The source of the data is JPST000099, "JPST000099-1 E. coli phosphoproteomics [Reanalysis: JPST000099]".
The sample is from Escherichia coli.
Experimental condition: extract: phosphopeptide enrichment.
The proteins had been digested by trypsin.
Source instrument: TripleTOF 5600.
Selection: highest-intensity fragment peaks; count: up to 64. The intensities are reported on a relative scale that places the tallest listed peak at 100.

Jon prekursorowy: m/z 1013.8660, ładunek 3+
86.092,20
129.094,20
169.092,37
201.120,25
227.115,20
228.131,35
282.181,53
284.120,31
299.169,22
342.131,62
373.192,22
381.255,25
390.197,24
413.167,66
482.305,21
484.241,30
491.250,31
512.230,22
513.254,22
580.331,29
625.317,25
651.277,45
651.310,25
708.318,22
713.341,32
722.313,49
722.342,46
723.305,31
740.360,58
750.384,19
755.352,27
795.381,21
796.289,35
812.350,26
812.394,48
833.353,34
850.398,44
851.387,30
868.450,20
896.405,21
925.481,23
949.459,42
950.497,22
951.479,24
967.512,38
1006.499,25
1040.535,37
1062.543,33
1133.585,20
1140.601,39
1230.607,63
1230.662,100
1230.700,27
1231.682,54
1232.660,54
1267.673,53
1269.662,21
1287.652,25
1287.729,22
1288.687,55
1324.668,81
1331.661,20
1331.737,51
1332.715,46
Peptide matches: unidentified